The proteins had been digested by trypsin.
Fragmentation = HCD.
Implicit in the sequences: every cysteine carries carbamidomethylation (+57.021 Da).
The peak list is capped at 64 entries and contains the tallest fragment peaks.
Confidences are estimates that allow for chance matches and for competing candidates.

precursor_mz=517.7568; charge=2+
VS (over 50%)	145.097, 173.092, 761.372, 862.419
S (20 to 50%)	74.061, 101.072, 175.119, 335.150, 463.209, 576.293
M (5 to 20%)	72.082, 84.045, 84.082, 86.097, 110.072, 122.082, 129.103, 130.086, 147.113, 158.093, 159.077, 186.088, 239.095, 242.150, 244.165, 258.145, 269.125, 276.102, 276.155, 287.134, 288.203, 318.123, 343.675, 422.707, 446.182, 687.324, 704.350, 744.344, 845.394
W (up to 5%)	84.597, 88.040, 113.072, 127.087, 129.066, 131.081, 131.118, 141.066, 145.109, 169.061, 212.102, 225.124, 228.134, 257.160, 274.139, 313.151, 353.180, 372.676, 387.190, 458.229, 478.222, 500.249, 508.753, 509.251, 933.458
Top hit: TATGQLQCR
ID confidence: firm, 99%
Lower-ranked matches: nothing close
Matched intensity: 78%
Cleavages seen: 8 of 8
Order not fixed by the main ion series: none
Interpreted peaks: 175.12 -> y1, 335.15 -> y2, 463.21 -> y3, 576.29 -> y4, 704.35 -> y5, 761.37 -> y6, 862.42 -> y7, 933.46 -> y8, 173.09 -> b2, 274.14 -> b3, 158.09 -> y1-NH3, 318.12 -> y2-NH3, 446.18 -> y3-NH3, 687.32 -> y5-NH3, 744.34 -> y6-NH3, 372.68 -> y6-NH3++, 845.39 -> y7-NH3, 422.71 -> y7-H2O++, 458.23 -> y8-H2O++, 313.15 -> b4-H2O, 74.06 -> a1, 145.10 -> a2, 508.75 -> parent-H2O++, 131.08 -> int TG-CO, 141.07 -> int TG-H2O, 159.08 -> int TG, 186.09 -> int GQ, 242.15 -> int QL, 269.13 -> int TGQ-H2O, 287.13 -> int TGQ, 84.05 -> Imm-Q-NH3, 86.10 -> Imm-L/I, 101.07 -> Imm-Q, 509.25 -> parent-H2O++ isotope